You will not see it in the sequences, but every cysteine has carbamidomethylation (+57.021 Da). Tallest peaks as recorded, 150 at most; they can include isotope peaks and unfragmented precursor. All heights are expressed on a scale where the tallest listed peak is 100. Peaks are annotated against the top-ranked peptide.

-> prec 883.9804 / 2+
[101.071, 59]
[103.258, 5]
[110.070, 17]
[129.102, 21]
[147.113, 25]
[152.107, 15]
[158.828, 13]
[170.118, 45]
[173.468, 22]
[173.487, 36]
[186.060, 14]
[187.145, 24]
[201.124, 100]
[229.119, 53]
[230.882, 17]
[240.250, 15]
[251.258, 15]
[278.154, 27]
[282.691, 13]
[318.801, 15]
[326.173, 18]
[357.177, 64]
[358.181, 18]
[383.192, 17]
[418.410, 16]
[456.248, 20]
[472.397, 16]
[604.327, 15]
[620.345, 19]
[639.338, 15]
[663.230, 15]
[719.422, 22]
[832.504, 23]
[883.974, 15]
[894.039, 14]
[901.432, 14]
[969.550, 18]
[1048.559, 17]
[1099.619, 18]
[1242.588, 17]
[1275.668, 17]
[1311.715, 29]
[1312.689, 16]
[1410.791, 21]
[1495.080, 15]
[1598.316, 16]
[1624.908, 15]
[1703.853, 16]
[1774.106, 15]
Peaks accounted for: 147.113 y1 +K, 278.154 y2 +M, 620.345 y4 +QK[hydroxyisobutyryl], 719.422 y5 +V, 832.504 y6 +L, 969.550 y7 +H, 1311.715 y10 +NVE, 1410.791 y11 +V, 229.119 b2 +DL, 357.177 b3 +Q, 456.248 b4 +V, 1048.559 b9, 1275.668 b11 +VQ, 129.102 y1-H2O, 201.124 a2, 883.974 parent++, 101.071 imm(Q), 110.070 imm(H), 358.181 b3 isotope
Putative IDs: {"DLQVNVEHLVQK[hydroxyisobutyryl]MK": "90%"}
Chemical formula: C77H131N21O24S
Monoisotopic mass: 1765.9397 Da
Precursor mass error: +3.7 ppm
Bond coverage: 10 of 13
Protein match: ATP-dependent 6-phosphofructokinase, muscle type (Pfkm, P47857)
Residues: 604-617
Protein's organism: Mus musculus

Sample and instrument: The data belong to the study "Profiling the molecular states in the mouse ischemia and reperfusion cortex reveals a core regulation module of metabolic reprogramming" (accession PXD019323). The sample originates from Mus musculus. Proteins were cut into peptides with trypsin. Recorded with HCD fragmentation (instrument: Q Exactive Plus).